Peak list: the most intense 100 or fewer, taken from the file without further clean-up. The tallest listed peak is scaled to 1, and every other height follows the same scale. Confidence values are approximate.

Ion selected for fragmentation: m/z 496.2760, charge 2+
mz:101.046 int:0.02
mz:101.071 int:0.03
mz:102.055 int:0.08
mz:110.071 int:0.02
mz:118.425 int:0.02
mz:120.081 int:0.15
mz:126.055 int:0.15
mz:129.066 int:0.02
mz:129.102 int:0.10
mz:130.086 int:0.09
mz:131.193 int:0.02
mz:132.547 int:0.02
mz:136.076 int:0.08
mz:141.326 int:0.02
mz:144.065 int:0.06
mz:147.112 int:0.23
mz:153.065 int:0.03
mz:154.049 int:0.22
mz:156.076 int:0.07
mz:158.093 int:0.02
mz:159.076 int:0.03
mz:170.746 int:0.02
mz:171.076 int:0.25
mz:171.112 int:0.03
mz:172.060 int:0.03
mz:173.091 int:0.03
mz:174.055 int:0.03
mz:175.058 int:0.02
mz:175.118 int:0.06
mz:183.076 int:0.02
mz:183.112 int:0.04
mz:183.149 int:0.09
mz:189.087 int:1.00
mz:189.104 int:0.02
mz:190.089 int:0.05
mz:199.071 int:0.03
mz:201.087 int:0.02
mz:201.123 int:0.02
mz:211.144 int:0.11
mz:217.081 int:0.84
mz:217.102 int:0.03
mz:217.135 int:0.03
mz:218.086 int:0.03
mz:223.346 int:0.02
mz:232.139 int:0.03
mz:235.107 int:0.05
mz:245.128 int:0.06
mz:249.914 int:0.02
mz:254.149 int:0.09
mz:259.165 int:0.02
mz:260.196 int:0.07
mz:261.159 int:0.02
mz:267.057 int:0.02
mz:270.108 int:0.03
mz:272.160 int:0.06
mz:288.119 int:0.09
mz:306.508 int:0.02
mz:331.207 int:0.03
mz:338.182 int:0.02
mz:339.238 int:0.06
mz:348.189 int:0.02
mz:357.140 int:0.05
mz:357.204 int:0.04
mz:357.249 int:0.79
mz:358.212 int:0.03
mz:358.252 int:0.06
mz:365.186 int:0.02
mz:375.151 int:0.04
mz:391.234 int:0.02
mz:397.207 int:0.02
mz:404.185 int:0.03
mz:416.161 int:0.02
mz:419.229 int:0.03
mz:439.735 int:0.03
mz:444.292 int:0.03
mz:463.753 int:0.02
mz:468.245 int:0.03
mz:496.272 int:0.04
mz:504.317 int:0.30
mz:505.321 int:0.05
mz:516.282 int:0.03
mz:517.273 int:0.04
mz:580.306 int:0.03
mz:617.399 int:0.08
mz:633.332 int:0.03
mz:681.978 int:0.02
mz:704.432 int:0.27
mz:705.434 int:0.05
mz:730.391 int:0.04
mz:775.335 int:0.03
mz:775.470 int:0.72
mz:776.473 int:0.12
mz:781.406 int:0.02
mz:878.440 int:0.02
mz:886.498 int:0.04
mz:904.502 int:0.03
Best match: SEASIFPLK
Conf.: 99%
Formula: C46H74N10O14
Taxon: Marchantia polymorpha
Order taken from the database: S1-E2
Marked peaks:
a2 189.09
b2 217.08
y3 357.25
y7 775.47
y4 504.32
y6 704.43
y1 147.11
F immonium 120.08
y7 isotope 776.47
internal PL 211.14
y1-H2O 129.10
b3 288.12
y1-NH3 130.09
internal PL-CO 183.15
internal ASI-H2O 254.15
y5 617.40
E immonium 102.06
y2 260.20
y3 isotope 358.25
internal ASI 272.16
internal FP 245.13
y3-H2O 339.24
y6 isotope 705.43
a2 isotope 190.09
y4 isotope 505.32
b4-H2O 357.14
prec 2+ 496.27
internal SI-H2O 183.11
b4 375.15
y8-H2O 886.50
internal IFP 358.21
b3-H2O 270.11
internal FP-CO 217.14
b2 isotope 218.09
internal AS 159.08
b2-H2O 199.07
internal ASIF 419.23
internal EA-CO 173.09
internal SI 201.12
internal EA-H2O 183.08
internal IF 261.16
internal EA 201.09
internal SIF 348.19

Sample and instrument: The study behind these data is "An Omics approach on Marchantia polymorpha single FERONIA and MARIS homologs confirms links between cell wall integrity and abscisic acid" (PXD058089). The sample was obtained from Marchantia polymorpha. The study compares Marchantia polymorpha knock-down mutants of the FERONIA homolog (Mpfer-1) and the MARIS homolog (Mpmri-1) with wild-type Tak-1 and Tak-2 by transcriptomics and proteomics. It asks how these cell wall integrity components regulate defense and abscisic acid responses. Recorded for this sample: run type: fraction series; material: thallus with rhizoids; pooled conditions: Tak-1, Tak-2, Mpfer-1, Mpmri-1; extract: strong cation exchange fractionation; fraction: SCX fraction 5. Digestion of the proteins employed trypsin. Mass spectrometer: Q Exactive Plus. Fragmentation method: HCD.